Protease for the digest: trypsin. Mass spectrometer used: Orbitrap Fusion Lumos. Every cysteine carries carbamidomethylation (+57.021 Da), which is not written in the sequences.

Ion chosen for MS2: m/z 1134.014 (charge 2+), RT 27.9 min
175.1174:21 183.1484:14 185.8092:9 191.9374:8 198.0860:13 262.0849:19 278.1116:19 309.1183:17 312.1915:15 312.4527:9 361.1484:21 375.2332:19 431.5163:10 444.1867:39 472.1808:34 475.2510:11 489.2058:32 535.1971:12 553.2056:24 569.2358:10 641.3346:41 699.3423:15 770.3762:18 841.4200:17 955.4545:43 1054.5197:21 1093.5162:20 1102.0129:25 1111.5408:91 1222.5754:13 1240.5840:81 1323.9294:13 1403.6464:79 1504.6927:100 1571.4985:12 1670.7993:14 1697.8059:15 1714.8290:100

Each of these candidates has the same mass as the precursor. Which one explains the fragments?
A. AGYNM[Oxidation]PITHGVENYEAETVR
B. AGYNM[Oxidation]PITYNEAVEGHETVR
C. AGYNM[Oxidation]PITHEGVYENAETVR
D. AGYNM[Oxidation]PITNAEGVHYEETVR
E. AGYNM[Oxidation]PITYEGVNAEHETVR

E fits best. Totals of matched b and y ions: 6 for A, 8 for B, 6 for C, 6 for D and 12 for E.

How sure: 99%
Peaks accounted for:
y1 +R 175.1174
y3 +TV 375.2332
y5 +HE 641.3346
y6 +E 770.3762
y8 +NA 955.4545
y9 +V 1054.5197
y10 +G 1111.5408
y11 +E 1240.5840
y12 +Y 1403.6464
y13 +T 1504.6927
y15 +PI 1714.8290
b5 553.2056
y11-H2O 1222.5754
y15-NH3 1697.8059
b5-CH4SO 489.2058
b5-H2O 535.1971
b7-CH4SO 699.3423
p-CH4SO^2 1102.0129
int. NM[Oxidation] 262.0849
int. YN 278.1116
int. PIT 312.1915
int. PITY 475.2510